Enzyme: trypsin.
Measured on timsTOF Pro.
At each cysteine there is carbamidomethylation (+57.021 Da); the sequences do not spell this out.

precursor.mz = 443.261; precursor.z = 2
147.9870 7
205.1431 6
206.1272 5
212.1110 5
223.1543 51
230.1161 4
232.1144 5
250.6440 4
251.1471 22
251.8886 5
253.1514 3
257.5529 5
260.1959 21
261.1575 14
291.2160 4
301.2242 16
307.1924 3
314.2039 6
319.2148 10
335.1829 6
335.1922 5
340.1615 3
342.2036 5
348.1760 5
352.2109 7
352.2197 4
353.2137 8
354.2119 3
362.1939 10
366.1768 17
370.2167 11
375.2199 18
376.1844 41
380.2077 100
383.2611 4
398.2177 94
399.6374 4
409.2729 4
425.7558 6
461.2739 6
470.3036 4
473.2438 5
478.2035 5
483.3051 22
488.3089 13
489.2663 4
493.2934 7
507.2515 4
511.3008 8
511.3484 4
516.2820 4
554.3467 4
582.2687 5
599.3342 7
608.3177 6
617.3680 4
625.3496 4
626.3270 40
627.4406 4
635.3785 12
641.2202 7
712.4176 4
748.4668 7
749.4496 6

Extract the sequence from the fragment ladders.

Precursor m/z 443.261 at 2+ works out to 884.507 Da neutral mass.

From a start of water plus a proton (19.018), the y ions read from the C-terminal end:
y2 260.1959: +241.1781 = maybe K + L/I; order not shown
y3 375.2199: +115.0240 = D
y4 488.3089: +113.0890 = L/I
y5 635.3785: +147.0696 = F
y6 748.4668: +113.0883 = L/I
Remaining mass between the last y ion and MH+: 137.05 = H

b ladder as read from the N-terminus, with a proton (1.007) as the base:
b2 251.1471: +250.1398 = maybe H + L/I; order not shown
b3 398.2177: +147.0706 = F
b4 511.3008: +113.0831 = L/I
b5 626.3270: +115.0262 = D
From the end of the b ladder to the whole peptide (MH+, less water): 241.18 = maybe K + L/I; order not shown

Putting the steps together: HLFLD<241.1781>. This is not a full sequence. Each L may be isoleucine.

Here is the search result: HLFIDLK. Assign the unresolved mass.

241.1781 = LK (calculated 241.179)
Calculated mass 884.512 Da; observed 884.507 Da.

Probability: 99%
Ion assignments: b3-H2O 380.21 | b3 398.22 | a2 223.15 | internal-FID 376.18 | b5 626.33 | b2 251.15 | a4 483.31 | y2 260.20 | y3 375.22 | internal-LF 261.16 | y4 488.31 | y5 635.38 | b6++ 370.22 | b4 511.30 | y6 748.47 | b4-H2O 493.29 | b5-H2O 608.32 | internal-IDL 342.20 | internal-LFID 489.27 | y5-H2O 617.37 | y4-H2O 470.30